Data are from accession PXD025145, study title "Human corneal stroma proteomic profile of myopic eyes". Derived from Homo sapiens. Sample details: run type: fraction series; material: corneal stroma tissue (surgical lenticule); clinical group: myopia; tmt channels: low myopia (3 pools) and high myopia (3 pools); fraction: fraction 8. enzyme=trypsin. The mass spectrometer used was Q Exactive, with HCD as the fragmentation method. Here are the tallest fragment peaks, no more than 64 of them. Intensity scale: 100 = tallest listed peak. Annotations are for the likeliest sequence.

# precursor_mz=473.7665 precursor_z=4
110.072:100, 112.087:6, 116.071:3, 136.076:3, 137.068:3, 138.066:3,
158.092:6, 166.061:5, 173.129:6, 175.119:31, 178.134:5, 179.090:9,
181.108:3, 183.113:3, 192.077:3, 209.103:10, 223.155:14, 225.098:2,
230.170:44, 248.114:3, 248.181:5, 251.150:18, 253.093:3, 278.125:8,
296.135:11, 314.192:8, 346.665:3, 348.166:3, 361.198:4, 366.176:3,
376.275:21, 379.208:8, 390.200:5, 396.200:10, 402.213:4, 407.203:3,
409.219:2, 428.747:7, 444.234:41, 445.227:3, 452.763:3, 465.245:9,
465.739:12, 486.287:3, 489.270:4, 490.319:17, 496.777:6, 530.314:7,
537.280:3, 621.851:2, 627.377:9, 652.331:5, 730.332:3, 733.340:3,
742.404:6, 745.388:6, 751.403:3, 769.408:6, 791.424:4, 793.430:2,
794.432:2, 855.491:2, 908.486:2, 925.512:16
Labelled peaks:
immonium H: 110.07
a_2: 173.13
b_2-H2O: 183.11
whole tag: 230.17
int. SAH-H2O: 278.13
int. SAH: 296.14
y_3²⁺: 314.19
int. HLD: 366.18
y_1: 376.28
int. HLQ: 379.21
b_4: 409.22
y_2: 490.32
y_6²⁺: 496.78
y_8²⁺: 621.85
y_3: 627.38
y_4: 742.40
b_7-H2O: 769.41
y_5: 855.49
Likeliest peptide: ISAHLQHLHLDHNK(tmt), near certain
PTMs: a TMT 6/10/11-plex tag on K14; Molecular formula: C81[13C]4H135N26[15N]O22; Calculated monoisotopic mass: 1891.0380 Da; Precursor mass error: -0.6 ppm; Matched intensity: 46%; Backbone bonds with an ion: 8 of 13; Protein: Keratocan (KERA, O60938); Position in protein: 280-293; Order taken from the database: I1-H4, L5-Q6, H7-L8